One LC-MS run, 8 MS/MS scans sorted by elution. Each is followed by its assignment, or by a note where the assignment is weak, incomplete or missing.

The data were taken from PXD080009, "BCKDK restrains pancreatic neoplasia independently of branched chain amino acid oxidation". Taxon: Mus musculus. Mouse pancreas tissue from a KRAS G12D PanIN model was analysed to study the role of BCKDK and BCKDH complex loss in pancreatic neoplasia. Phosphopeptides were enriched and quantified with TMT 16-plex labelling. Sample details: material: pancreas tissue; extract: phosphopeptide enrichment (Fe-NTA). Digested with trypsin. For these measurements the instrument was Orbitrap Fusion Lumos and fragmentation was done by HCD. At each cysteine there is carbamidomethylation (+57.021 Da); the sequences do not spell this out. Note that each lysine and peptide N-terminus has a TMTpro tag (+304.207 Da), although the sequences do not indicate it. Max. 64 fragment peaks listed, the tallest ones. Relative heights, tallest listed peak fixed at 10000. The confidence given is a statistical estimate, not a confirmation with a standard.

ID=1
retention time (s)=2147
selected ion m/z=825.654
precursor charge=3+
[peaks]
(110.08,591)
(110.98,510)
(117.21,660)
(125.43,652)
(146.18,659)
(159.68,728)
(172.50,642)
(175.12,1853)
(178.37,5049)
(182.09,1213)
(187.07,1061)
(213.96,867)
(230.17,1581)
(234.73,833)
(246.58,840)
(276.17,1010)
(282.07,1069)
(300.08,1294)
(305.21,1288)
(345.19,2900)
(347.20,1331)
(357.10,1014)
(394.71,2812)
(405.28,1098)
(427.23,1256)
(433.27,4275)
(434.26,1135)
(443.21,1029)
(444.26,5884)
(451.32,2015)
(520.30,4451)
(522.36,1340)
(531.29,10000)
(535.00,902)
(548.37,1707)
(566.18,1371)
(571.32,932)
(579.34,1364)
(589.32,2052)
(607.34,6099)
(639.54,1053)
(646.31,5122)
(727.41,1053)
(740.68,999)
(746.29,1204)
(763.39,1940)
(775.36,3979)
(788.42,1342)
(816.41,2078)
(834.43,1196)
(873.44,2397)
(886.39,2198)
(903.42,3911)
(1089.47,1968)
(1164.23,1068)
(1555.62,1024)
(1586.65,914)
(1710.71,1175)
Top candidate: QSSSS(+79.97)AGDS(+79.97)DGEQEDSPATR - 50%; alternatively QSSS(+79.97)SAGDS(+79.97)DGEQEDSPATR - 40%; alternatively QSS(+79.97)SSAGDS(+79.97)DGEQEDSPATR - 5%
The fragments leave the site open.
Protein's organism: Mus musculus
Precursor neutral mass: 2473.940 Da
Annotated peaks for the leading candidate: y1 (175.12); int GE (187.07); y2 (276.17); cleaved tag (305.21); y3 (347.20); a1 (405.28); y4-NH3 (427.23); b1 (433.27); y8-H2O^2+ (443.21); y4 (444.26); b2 (520.30); y5 (531.29); a3 (579.34); b3-H2O (589.32); b3 (607.34); y6 (646.31); b5-H3PO4 (763.39); y7 (775.36); b6-H3PO4 (834.43); y8-NH3 (886.39); y8 (903.42); y10 (1089.47)

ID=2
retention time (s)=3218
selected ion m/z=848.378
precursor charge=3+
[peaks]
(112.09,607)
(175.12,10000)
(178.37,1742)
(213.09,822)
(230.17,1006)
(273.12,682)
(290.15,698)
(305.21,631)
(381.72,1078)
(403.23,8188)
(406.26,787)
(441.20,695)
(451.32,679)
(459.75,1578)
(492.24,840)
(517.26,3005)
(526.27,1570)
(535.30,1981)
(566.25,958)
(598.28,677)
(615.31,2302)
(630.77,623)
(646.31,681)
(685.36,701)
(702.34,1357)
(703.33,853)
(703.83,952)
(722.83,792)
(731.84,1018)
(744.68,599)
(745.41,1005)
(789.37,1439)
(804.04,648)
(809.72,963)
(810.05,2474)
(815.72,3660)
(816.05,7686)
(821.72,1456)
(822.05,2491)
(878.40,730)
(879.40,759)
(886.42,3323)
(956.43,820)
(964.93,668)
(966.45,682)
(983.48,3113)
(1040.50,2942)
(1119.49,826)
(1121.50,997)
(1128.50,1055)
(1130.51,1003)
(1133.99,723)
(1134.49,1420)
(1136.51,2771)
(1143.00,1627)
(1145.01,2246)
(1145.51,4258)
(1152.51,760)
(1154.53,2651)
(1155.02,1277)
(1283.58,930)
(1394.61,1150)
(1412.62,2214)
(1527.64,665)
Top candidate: TEARSS(+79.97)DEENGPPSSPDLDR - 60%; alternatively TEARS(+79.97)SDEENGPPSSPDLDR - 40%
The fragments leave the site open.
Protein's organism: Mus musculus
Precursor neutral mass: 2542.112 Da
Annotated peaks for the leading candidate: imm. R-NH3 (112.09); y1 (175.12); int PD (213.09); y2-NH3 (273.12); y2 (290.15); cleaved tag (305.21); b4^2+ (381.72); y3 (403.23); b1 (406.26); int PDLD (441.20); b6-H3PO4^2+ (459.75); y9^2+ (492.24); b7-H3PO4^2+ (517.26); b2 (535.30); b7^2+ (566.25); y5-NH3 (598.28); y5 (615.31); b8^2+ (630.77); b9-H3PO4^2+ (646.31); y6 (702.34); b10-H3PO4^2+ (703.33); b11-H3PO4^2+ (731.84); b4-NH3 (745.41); y7 (789.37); precursor-H3PO4^3+ (815.72); precursor-H3PO4^3+ iso1 (816.05); y8 (886.42); y9-NH3 (966.45); y9 (983.48); y10 (1040.50); y11 (1154.53); y12 (1283.58); y13-H2O (1394.61); y13 (1412.62); y14 (1527.64)

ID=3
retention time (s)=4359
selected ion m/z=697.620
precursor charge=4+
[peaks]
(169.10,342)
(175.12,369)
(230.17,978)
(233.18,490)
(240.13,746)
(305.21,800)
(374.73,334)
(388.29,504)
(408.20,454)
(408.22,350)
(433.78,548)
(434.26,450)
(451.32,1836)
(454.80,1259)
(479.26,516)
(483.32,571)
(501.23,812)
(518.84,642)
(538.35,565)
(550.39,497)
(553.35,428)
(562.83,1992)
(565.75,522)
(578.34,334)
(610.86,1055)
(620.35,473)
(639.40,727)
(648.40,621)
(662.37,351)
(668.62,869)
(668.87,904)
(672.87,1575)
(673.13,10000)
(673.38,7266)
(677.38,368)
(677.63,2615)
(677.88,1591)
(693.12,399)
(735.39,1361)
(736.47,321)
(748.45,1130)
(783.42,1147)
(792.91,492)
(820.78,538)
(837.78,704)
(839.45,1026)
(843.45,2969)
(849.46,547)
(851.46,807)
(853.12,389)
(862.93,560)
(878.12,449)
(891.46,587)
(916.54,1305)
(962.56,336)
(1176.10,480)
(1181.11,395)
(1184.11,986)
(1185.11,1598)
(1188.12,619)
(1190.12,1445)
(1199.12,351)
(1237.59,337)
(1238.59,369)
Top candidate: EKVAS(+79.97)DTEDTDRITSK - 99%
PTMs: phosphorylation on S5
Chemical formula: C96[13C]21H199N24[15N]6O44P
Intensity explained: 50%
Bonds covered: 12 of 15
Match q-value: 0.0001
Protein's organism: Mus musculus
Precursor neutral mass: 2786.451 Da
Annotated peaks: cleaved tag (305.21); b2^2+ (433.78); b1 (434.26); y1 (451.32); y5^2+ (454.80); b3^2+ (483.32); b4^2+ (518.84); y2 (538.35); b5-H3PO4^2+ (553.35); y7^2+ (562.83); b6-H3PO4^2+ (610.86); y8^2+ (620.35); y3 (639.40); precursor-H3PO4^4+ (673.13); precursor-H3PO4^4+ iso1 (673.38); precursor-H2O^4+ (693.12); y10^2+ (735.39); b9-H3PO4^2+ (783.42); y11^2+ (792.91); y13-H3PO4^2+ (862.93); b11-H3PO4^2+ (891.46)

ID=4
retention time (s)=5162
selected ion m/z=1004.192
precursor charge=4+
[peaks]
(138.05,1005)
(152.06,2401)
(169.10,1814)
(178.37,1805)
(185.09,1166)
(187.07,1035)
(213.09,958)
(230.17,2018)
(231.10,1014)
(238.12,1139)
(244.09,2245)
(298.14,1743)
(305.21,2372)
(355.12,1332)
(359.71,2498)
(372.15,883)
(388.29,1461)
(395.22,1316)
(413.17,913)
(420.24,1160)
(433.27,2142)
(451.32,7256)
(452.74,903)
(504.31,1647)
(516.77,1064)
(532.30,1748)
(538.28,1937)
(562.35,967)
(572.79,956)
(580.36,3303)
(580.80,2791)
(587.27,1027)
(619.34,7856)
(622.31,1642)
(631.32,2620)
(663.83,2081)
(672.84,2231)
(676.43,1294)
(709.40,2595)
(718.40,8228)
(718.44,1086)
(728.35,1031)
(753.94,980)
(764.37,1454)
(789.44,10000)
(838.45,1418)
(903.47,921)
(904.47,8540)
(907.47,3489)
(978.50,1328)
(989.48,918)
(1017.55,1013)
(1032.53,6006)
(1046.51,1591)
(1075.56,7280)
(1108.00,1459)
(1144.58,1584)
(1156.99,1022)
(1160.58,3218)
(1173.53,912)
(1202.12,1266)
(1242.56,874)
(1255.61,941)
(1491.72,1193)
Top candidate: QADVADQQTTELPAENGETENQS(+79.97)PAS(+79.97)EEEK - 95%
PTMs: phosphorylation on S23 and phosphorylation on S26
Chemical formula: C146[13C]14H257N39[15N]4O72P2
Intensity explained: 65%
Bonds covered: 14 of 29
Protein's organism: Mus musculus
Precursor neutral mass: 4012.739 Da
Annotated peaks: int PA (169.10); int AD (187.07); int TE-H2O (213.09); int TE (231.10); int DQ (244.09); int PAE (298.14); cleaved tag (305.21); int DQQ (372.15); b1 (433.27); y1 (451.32); b2 (504.31); y7-H3PO4^2+ (538.28); y2-H2O (562.35); y2 (580.36); y7^2+ (587.27); b3 (619.34); y3 (709.40); b4 (718.40); b5 (789.44); y4 (838.45); b6 (904.47); y5-H3PO4 (907.47); y6-H3PO4 (978.50); b7 (1032.53); y7-H3PO4 (1075.56); b8 (1160.58); y7 (1173.53); y8-H3PO4 (1242.56); b11 (1491.72)

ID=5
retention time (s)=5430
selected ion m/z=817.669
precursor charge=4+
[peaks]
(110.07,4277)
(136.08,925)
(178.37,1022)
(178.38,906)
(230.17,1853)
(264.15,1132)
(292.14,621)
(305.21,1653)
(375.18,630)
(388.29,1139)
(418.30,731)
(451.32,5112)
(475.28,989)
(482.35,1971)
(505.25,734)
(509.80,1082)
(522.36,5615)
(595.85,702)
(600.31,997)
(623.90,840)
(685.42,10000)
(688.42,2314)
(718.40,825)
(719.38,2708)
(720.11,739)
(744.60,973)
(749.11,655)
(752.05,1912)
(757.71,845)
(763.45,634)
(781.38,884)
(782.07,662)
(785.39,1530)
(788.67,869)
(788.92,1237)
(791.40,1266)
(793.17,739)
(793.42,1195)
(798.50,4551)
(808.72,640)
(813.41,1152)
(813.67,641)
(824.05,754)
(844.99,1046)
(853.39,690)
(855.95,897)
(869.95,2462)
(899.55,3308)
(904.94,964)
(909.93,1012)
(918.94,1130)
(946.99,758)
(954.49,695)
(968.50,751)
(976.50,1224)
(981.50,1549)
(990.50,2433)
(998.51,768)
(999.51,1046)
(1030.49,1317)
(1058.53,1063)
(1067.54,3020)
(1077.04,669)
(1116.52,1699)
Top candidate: T(+79.97)SSESIYSRPGSSIPGSPGHTIYAK - 35%; alternatively TS(+79.97)SESIYSRPGSSIPGSPGHTIYAK - 35%; alternatively TSS(+79.97)ESIYSRPGSSIPGSPGHTIYAK - 15%; alternatively TSSES(+79.97)IYSRPGSSIPGSPGHTIYAK - 5%
The fragments leave the site open.
Protein's organism: Mus musculus
Precursor neutral mass: 3266.647 Da
Annotated peaks for the leading candidate: imm. H (110.07); imm. Y (136.08); int PGH (292.14); cleaved tag (305.21); y1 (451.32); b2-H3PO4 (475.28); y6-H2O^2+ (509.80); y2 (522.36); y8^2+ (595.85); y3 (685.42); precursor-H3PO4^4+ (793.17); precursor-H3PO4^4+ iso1 (793.42); y4 (798.50); precursor-NH3^4+ (813.41); precursor-NH3^4+ iso1 (813.67); b21^3+ (824.05); b13-H2O^2+ (853.39); b14-H3PO4^2+ (869.95); y5 (899.55); b14-H2O^2+ (909.93); b14^2+ (918.94); b16-H3PO4^2+ (946.99); b17-H3PO4^2+ (990.50); b17-H2O^2+ (1030.49); b19-H3PO4^2+ (1067.54); b19^2+ (1116.52)

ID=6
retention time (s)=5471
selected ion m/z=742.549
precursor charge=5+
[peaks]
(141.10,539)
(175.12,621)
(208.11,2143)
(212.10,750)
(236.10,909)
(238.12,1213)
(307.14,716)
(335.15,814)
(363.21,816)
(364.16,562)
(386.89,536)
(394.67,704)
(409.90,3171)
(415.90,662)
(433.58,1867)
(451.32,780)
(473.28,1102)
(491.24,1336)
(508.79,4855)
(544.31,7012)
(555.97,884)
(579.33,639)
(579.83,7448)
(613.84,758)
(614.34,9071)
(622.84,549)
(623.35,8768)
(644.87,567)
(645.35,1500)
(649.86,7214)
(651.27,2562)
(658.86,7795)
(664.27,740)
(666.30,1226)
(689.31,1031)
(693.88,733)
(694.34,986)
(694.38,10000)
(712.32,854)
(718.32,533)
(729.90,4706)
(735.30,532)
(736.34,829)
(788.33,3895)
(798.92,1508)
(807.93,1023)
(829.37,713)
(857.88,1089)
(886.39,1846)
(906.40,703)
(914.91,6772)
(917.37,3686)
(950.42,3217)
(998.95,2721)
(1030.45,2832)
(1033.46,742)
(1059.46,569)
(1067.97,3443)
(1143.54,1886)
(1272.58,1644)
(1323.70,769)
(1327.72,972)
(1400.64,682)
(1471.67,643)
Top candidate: RPAASSAAAASAAASS(+79.97)PAGGGGEAQELLEHCGVCR - 90%
PTMs: phosphorylation on S16
Chemical formula: C141[13C]7H244N47[15N]2O56PS2
Intensity explained: 77%
Bonds covered: 25 of 34
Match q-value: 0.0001
Protein's organism: Mus musculus
Precursor neutral mass: 3707.709 Da
Annotated peaks: y1 (175.12); y2 (335.15); y6^2+ (394.67); b7^2+ (473.28); y4 (491.24); b8^2+ (508.79); b9^2+ (544.31); b10^2+ (579.83); b11-H2O^2+ (614.34); b11^2+ (623.35); b12-H2O^2+ (649.86); y5 (651.27); b12^2+ (658.86); y19^3+ (666.30); b13^2+ (694.38); b14^2+ (729.90); y12^2+ (736.34); y6 (788.33); b16-H3PO4^2+ (807.93); y14^2+ (829.37); y15^2+ (857.88); y16^2+ (886.39); y17-NH3^2+ (906.40); y17^2+ (914.91); y7 (917.37); y18^2+ (950.42); y19^2+ (998.95); y8 (1030.45); y20-H3PO4^2+ (1033.46); y9 (1143.54); y10 (1272.58); y11 (1400.64); y12 (1471.67)

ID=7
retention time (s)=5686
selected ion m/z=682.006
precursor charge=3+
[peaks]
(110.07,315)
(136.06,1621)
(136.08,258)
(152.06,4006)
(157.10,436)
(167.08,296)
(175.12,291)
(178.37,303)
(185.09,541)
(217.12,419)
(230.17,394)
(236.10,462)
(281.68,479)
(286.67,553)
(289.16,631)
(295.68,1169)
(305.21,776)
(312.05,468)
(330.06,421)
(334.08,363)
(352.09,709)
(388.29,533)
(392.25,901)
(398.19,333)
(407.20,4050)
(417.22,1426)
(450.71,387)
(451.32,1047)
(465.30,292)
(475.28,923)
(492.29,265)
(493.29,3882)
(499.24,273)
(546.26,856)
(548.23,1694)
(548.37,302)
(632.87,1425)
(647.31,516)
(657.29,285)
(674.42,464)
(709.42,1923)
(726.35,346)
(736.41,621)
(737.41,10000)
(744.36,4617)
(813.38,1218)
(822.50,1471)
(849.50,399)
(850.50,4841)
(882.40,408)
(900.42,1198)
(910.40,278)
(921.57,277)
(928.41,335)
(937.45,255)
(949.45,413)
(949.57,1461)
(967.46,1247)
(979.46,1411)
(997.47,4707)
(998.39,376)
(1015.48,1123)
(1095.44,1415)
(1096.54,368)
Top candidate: STPFIVPSS(+79.97)PTEQGGR - 99%
PTMs: phosphorylation on S9
Chemical formula: C80[13C]7H140N21[15N]2O31P
Intensity explained: 71%
Bonds covered: 12 of 15
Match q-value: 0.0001
Precursor neutral mass: 2042.996 Da
Annotated peaks: int PS-CO (157.10); int PS-H2O (167.08); y1 (175.12); int PS (185.09); y3 (289.16); cleaved tag (305.21); int PSS(+79.97)-H2O (334.08); int PSS(+79.97) (352.09); b1 (392.25); y8-H3PO4^2+ (407.20); y4 (417.22); y9-H3PO4^2+ (450.71); a2 (465.30); b2-H2O (475.28); b2 (493.29); y10-H3PO4^2+ (499.24); y5 (546.26); y10^2+ (548.23); y6 (647.31); a4 (709.42); y7-H2O (726.35); b4 (737.41); y7 (744.36); y8-H3PO4 (813.38); a5 (822.50); b5 (850.50); y9-H3PO4 (900.42); a6 (921.57); b6 (949.57); y10-H3PO4 (997.47); y9 (998.39); y10 (1095.44); y11-H3PO4 (1096.54)

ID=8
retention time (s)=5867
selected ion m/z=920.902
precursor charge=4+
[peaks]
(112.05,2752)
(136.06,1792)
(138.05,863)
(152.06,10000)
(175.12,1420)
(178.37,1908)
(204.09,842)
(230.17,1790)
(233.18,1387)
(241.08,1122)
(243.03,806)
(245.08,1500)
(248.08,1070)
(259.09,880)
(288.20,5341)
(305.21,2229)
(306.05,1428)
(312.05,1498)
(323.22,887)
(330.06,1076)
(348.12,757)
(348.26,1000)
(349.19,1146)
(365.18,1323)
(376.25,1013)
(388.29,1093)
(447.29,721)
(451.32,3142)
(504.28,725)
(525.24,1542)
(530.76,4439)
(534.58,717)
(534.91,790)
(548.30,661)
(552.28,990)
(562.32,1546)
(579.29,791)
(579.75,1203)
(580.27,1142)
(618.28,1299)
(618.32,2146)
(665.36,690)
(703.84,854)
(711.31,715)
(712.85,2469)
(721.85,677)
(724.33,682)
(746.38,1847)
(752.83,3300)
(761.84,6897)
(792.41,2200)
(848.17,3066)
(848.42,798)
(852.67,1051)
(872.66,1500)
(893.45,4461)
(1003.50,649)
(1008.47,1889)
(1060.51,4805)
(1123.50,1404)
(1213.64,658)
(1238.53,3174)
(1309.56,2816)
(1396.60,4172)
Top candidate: CDGSPRT(+79.97)PPS(+79.97)TPPATANLSADDDFQNTDLR - 65%; alternatively CDGSPRT(+79.97)PPST(+79.97)PPATANLSADDDFQNTDLR - 20%; alternatively CDGS(+79.97)PRTPPS(+79.97)TPPATANLSADDDFQNTDLR - 10%
The fragments leave the site open.
Protein's organism: Mus musculus
Precursor neutral mass: 3679.579 Da
Annotated peaks for the leading candidate: y1 (175.12); y2 (288.20); cleaved tag (305.21); y6-NH3^2+ (365.18); y4 (504.28); b7-H3PO4^2+ (530.76); a2 (552.28); b8-H3PO4^2+ (579.29); b7^2+ (579.75); b2 (580.27); y5 (618.32); b10-H3PO4^2+ (711.31); b4 (724.33); y6 (746.38); b11-H3PO4^2+ (761.84); y7 (893.45); y8 (1008.47); b7-H3PO4 (1060.51); y9 (1123.50); y10 (1238.53); y11 (1309.56); y12 (1396.60)